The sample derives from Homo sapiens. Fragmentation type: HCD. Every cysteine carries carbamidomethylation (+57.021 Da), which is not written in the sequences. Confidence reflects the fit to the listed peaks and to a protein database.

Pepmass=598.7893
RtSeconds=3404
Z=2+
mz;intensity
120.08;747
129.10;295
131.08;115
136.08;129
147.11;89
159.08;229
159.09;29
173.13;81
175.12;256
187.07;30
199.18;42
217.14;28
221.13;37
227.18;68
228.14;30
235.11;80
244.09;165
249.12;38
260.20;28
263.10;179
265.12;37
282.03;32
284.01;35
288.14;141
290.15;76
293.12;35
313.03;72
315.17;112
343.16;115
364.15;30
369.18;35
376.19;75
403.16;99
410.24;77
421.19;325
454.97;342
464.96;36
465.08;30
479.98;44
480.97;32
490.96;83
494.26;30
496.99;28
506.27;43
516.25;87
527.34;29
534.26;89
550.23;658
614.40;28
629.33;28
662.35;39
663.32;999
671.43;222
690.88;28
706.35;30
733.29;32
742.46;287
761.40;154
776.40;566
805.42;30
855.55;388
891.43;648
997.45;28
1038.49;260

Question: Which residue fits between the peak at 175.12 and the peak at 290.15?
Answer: Gap 115.03: aspartate (D), residue mass 115.03.

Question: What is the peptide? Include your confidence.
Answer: GTFDLLEMDR
Probability: 99%

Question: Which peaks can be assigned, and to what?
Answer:
120.08 immonium F
131.08 a2
159.08 b2
175.12 y1
199.18 internal-LL-CO
221.13 internal-TF-CO
227.18 internal-LL
235.11 internal-FD-CO
249.12 internal-TF
263.10 internal-FD
288.14 b3-H2O
290.15 y2
376.19 internal-FDL
403.16 b4-H2O
421.19 y3
506.27 a5
516.25 b5-H2O
534.26 b5
550.23 y4
629.33 b6-H2O
663.32 y5
776.40 y6
891.43 y7
1038.49 y8